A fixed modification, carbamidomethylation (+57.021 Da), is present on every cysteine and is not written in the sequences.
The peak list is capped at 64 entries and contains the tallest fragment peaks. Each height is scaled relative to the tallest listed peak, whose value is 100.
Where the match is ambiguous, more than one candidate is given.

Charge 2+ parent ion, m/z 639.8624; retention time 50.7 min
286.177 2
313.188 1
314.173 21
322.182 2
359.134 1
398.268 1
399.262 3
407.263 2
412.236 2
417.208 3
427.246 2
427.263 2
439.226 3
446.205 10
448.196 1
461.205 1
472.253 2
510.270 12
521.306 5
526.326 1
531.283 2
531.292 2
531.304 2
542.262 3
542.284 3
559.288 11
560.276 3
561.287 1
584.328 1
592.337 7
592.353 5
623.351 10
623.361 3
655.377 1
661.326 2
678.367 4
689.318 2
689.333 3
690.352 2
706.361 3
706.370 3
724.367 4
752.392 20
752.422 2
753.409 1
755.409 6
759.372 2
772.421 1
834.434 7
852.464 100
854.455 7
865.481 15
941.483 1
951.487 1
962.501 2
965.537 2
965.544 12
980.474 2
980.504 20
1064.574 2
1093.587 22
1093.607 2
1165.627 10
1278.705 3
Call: IAQ[Deamidated]IPYANLFK
Confidence: 75%
Competing matches: none
Neutral mass: 1277.710 Da
Peak identities: 286.177 a3, 314.173 b3, 399.262 a4, 407.263 y3, 427.263 b4, 446.205 int. PYAN, 521.306 y4, 559.288 int. PYANL, 592.353 y5, 706.361 int. PYANLF, 755.409 y6, 852.464 y7, 854.455 b8-H2O, 965.544 y8, 1165.627 y10, 1278.705 parent
Probable second peptide in the scan: LALDLEIATYR (2+), giving 510.270 y4, 526.326 b5, 623.351 y5, 752.392 y6, 865.481 y7, 980.504 y8, 1093.587 y9

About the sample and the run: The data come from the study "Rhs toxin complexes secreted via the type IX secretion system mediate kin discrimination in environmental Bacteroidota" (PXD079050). The sample was sourced from Chryseobacterium nematophagum. Conditions of this sample: material: culture supernatant (secreted proteins); time: overnight culture; extract: TCA precipitation. Cleaved with trypsin. Instrument for these spectra: timsTOF HT.